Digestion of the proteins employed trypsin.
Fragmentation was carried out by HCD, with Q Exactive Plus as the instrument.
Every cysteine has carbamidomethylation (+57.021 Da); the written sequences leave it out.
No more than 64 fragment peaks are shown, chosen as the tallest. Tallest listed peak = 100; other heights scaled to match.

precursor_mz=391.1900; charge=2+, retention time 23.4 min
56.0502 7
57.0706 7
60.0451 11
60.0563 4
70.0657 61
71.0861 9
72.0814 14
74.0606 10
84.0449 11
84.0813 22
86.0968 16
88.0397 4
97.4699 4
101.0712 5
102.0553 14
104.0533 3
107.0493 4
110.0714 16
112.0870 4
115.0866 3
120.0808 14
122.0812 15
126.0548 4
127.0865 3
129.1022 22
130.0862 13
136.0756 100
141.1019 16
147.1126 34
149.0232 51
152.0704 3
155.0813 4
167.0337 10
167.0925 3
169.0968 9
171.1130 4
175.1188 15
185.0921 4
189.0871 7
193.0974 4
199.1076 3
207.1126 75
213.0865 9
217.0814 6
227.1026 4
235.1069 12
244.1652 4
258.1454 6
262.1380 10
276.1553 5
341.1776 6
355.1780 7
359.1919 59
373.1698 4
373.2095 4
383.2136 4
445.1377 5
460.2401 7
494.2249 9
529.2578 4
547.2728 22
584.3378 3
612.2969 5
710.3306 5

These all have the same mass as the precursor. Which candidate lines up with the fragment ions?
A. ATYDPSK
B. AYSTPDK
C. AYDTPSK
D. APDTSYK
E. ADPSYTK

B
b and y ions matched to peaks: 2 for A, 7 for B, 4 for C, 3 for D and 2 for E.

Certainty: confident, 99%
Explained peaks:
60.0451  imm(S)
70.0657  imm(P)
74.0606  imm(T)
84.0813  imm(K-NH3)
88.0397  imm(D)
129.1022  y1-H2O
130.0862  y1-NH3
136.0756  imm(Y)
147.1126  y1
171.1130  int TP-CO
185.0921  int PD-CO
189.0871  int ST
199.1076  int TP
207.1126  a2
213.0865  int PD
235.1069  b2
262.1380  y2
341.1776  y3-H2O
359.1919  y3
460.2401  y4
529.2578  y5-H2O
547.2728  y5
710.3306  y6